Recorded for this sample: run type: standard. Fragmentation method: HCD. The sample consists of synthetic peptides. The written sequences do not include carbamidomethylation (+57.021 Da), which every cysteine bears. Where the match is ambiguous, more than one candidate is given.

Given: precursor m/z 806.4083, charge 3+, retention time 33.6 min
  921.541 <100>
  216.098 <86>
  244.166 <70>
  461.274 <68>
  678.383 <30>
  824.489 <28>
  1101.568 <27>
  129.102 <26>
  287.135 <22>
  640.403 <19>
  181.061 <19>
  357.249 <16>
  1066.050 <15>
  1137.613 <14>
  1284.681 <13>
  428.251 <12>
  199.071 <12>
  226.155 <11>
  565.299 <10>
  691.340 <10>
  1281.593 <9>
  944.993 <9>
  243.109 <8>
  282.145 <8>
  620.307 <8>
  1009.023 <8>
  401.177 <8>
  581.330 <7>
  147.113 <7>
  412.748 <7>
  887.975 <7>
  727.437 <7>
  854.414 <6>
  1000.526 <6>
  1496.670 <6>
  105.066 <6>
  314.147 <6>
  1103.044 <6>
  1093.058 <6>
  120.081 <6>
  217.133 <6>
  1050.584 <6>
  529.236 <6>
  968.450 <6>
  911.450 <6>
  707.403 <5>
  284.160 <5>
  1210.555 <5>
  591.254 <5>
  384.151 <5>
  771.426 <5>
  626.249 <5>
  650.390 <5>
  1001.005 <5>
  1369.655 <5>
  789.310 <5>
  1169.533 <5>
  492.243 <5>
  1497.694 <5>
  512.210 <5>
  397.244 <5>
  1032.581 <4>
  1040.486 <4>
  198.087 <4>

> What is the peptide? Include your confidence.
SQANQNYAGAKFSEPPSPSVLPK
Certainty: 99%

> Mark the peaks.
120.081 -> immonium F, 129.102 -> y1-H2O, 147.113 -> y1, 198.087 -> b2-H2O, 199.071 -> b2-NH3, 216.098 -> b2, 226.155 -> y2-H2O, 243.109 -> internal NQ, 244.166 -> y2, 282.145 -> internal PPS, 284.160 -> internal PSV, 287.135 -> b3, 314.147 -> internal QAN, 357.249 -> y3, 384.151 -> b4-NH3, 397.244 -> internal PSVL, 401.177 -> b4, 412.748 -> y8²⁺, 461.274 -> y9²⁺, 492.243 -> internal KFSE, 512.210 -> b5-NH3, 529.236 -> b5, 565.299 -> internal PPSPSV, 581.330 -> internal PSPSVL, 626.249 -> b6-NH3, 640.403 -> y6, 727.437 -> y7, 789.310 -> b7-NH3, 824.489 -> y8, 887.975 -> y17²⁺, 921.541 -> y9, 944.993 -> y18²⁺, 1009.023 -> y19²⁺, 1032.581 -> y10-H2O, 1050.584 -> y10, 1066.050 -> y20²⁺, 1093.058 -> y21-NH3²⁺, 1101.568 -> y21²⁺, 1137.613 -> y11, 1284.681 -> y12, 1496.670 -> b14

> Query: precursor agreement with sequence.
The mass error is +0.3 ppm, as the calculated m/z is 806.4080.